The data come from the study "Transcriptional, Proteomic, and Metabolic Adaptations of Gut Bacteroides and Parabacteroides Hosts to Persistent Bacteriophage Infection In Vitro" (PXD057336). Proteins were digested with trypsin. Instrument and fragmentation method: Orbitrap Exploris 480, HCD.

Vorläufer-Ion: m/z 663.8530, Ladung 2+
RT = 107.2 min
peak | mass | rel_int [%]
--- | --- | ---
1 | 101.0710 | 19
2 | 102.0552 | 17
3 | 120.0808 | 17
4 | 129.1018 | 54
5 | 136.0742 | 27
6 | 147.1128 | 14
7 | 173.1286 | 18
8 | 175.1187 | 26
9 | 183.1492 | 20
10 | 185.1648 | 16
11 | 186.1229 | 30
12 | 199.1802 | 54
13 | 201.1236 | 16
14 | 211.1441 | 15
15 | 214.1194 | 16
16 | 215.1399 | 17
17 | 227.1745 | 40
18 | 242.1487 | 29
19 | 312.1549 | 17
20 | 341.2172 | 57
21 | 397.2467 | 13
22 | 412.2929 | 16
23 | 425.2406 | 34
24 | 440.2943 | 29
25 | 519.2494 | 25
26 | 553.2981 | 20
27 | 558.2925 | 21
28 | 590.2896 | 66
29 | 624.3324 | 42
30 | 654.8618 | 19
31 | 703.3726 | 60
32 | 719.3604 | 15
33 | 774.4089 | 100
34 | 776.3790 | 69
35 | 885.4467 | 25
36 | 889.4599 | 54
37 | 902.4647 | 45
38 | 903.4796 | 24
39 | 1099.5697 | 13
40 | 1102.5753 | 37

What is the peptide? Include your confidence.
- (pyro)-QSILQALAEQSR: 0.98

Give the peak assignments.
175.1187	y1
519.2494	y4
590.2896	y5
703.3726	y6
774.4089	y7
902.4647	y8
312.1549	b3
425.2406	b4
553.2981	b5
624.3324	b6
885.4467	y8-NH3
397.2467	a4
101.0710	Q immonium
102.0552	E immonium

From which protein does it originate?
RNA polymerase sigma factor rpoD (Sigma-A) (BT_1311, Q8A863, Bacteroides thetaiotaomicron), residues 112 to 123; the same sequence is also encoded elsewhere (other genes: 5).

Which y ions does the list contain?
y1, y4, y5, y6, y7 and y8.